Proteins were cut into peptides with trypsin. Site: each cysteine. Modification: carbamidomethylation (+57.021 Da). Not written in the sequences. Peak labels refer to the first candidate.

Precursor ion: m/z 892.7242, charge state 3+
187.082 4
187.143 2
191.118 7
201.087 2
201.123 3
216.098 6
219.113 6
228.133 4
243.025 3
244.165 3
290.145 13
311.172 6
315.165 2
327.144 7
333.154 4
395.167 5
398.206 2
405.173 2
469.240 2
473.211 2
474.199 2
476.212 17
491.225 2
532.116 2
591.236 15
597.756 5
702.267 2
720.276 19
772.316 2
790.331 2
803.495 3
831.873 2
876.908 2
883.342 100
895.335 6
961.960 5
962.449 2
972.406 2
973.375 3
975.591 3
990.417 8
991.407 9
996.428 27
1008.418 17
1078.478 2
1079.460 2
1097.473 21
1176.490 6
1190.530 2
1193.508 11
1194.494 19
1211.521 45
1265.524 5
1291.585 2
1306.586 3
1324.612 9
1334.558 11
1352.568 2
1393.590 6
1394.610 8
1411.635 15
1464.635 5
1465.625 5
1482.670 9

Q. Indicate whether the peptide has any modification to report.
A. No modification to report.

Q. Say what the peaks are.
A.
- 191.118: a2
- 201.123: internal-SI
- 216.098: internal-NT
- 219.113: b2
- 228.133: internal-IN
- 290.145: y2
- 315.165: internal-SIN
- 333.154: b3
- 405.173: y3
- 473.211: b5-18
- 474.199: b5-17
- 476.212: y4
- 491.225: b5
- 591.236: y5
- 597.756: y10-17^2+
- 702.267: y6-18
- 720.276: y6
- 883.342: y7
- 895.335: b9
- 990.417: b10-18
- 991.407: b10-17
- 996.428: y8
- 1008.418: b10
- 1079.460: y9-18
- 1097.473: y9
- 1176.490: b11-18
- 1193.508: y10-18
- 1194.494: b11
- 1211.521: y10
- 1265.524: b12
- 1306.586: y11-18
- 1324.612: y11
- 1334.558: b13-18
- 1352.568: b13
- 1394.610: y12-17
- 1411.635: y12
- 1464.635: y13-18
- 1465.625: y13-17
- 1482.670: y13

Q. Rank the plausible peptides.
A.
1) FANGTSSDDLWASINTIYEDADRD (90%)

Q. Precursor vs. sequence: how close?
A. Since the calculated m/z is 892.7281, the error works out to -4.3 ppm.

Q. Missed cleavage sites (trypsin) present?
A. Yes, 1; the enzyme did not cut after R23.

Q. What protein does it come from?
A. DNA ligase (SMACR_00082, A0A8S8ZKB7), residues 382 to 405.